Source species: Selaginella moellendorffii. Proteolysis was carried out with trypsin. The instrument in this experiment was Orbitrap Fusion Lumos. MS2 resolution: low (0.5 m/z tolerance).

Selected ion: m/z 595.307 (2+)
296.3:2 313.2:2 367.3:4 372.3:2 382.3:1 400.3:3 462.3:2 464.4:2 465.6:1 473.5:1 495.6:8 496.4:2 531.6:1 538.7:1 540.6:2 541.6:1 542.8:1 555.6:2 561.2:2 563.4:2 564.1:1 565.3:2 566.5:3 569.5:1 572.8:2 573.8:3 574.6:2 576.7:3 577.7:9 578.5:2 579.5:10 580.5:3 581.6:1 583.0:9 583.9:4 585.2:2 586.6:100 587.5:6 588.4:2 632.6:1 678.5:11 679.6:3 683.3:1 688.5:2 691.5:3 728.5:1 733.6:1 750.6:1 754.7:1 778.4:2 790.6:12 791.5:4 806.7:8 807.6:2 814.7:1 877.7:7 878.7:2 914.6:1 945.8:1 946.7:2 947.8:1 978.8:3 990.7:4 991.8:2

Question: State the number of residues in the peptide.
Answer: 11 residues in total.

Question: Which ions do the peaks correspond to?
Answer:
586.6: prec-H2O++
678.5: y6
579.5: y5
806.7: y7
495.6: b5-NH3
877.7: y8
367.3: b4-NH3
990.7: y9
679.6: y6 isotope
580.5: y5 isotope
313.2: b3
878.7: y8 isotope
807.6: y7 isotope
464.4: y4
991.8: y9 isotope
296.3: b3-NH3
496.4: b5-NH3 isotope

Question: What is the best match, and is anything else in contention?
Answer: QALAQVDSETK (firm)